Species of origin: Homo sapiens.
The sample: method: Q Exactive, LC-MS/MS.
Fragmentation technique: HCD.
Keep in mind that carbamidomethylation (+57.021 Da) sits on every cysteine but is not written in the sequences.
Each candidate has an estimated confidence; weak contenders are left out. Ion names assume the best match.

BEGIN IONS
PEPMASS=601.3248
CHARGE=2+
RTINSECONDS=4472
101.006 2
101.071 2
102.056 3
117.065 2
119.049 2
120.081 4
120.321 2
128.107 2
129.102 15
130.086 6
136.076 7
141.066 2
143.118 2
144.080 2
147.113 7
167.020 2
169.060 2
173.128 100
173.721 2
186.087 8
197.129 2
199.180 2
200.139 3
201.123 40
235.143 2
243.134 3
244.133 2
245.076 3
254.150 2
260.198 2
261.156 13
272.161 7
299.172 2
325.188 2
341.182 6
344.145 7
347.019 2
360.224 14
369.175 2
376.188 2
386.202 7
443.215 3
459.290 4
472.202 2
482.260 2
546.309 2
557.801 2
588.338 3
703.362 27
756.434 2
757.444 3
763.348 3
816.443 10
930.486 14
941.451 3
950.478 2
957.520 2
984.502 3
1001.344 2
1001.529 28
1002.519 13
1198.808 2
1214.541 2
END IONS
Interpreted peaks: immonium E (102.056); y1-H2O (129.102); y1-NH3 (130.086); y1 (147.113); a2 (173.128); AN internal (186.087); b2 (201.123); y2-NH3 (244.133); DE internal (245.076); b3-H2O (254.150); y2 (261.156); b3 (272.161); LAN internal (299.172); DEV internal (344.145); y3 (360.224); b4-NH3 (369.175); b4 (386.202); DEVV internal (443.215); y4 (459.290); NIDE internal (472.202); b5-NH3 (482.260); y10(2+) (557.801); y5 (588.338); y6 (703.362); y7 (816.443); y8 (930.486); y9-NH3 (984.502); y9 (1001.529)
Ranked matches:
  SLANIDEVVNK [0.99]
Calculated mass: 1200.6350 Da | Error: +0.0 ppm | Backbone bonds with an ion: 10 of 10 | Source protein: Vacuolar protein sorting-associated protein 53 homolog (VPS53, Q5VIR6) | Location: 57-67 | Protein's organism: Homo sapiens